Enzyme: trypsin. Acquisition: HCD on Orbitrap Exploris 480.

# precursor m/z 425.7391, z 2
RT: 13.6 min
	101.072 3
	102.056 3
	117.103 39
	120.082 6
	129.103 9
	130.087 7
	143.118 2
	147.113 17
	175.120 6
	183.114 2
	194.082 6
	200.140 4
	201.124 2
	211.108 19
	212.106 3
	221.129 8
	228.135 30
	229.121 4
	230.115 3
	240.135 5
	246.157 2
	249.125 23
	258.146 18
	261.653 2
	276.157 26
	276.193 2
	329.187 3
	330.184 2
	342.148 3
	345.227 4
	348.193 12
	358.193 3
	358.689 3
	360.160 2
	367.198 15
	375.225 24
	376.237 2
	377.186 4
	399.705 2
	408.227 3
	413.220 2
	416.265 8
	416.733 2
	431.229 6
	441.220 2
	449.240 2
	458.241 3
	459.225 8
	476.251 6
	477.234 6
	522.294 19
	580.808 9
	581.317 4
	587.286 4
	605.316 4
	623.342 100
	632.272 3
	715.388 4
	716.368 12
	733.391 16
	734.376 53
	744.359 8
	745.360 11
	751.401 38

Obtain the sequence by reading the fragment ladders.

The precursor ion at m/z 425.7391 carries charge 2+, so its neutral mass is 849.464 Da.

y series | from C-terminus | start H2O + H+ (19.018):
y1 147.113: +128.095 = K
y2 276.157: +129.044 = E
y3 375.225: +99.068 = V
y4 522.294: +147.069 = F
y5 623.342: +101.048 = T
y6 751.401: +128.059 = Q
What remains between the final y ion and the whole peptide (MH+)? 99.07 = V

b series, read from the N-terminus, beginning at a proton (1.007):
b2 228.135: +227.128 = a gap that could be A + R, or L/I + N, or Q + V
b3 329.187: +101.052 = T
b4 476.251: +147.064 = F
The gap from the last b ion to the whole peptide (MH+, less water) is 356.21, which corresponds to a gap that this step does not resolve

The peptide in the match is VQTFVEK, at 849.460 Da by calculation.

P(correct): 0.99
Peak identities: 101.072 = immonium Q, 102.056 = immonium E, 120.082 = immonium F, 129.103 = y1-H2O, 130.087 = y1-NH3, 147.113 = y1, 200.140 = a2, 201.124 = int(VE-CO), 211.108 = b2-NH3, 212.106 = int(QT-H2O), 221.129 = int(TF-CO), 228.135 = b2, 229.121 = int(VE), 230.115 = int(QT), 249.125 = int(TF), 258.146 = y2-H2O, 261.653 = y4++, 276.157 = y2, 329.187 = b3, 330.184 = int(TFV-H2O), 348.193 = int(TFV), 367.198 = y6-H2O++, 375.225 = y3, 377.186 = int(QTF), 416.733 = p-H2O++, 458.241 = b4-H2O, 459.225 = b4-NH3, 476.251 = b4, 477.234 = int(TFVE), 522.294 = y4, 623.342 = y5, 733.391 = y6-H2O, 734.376 = y6-NH3, 751.401 = y6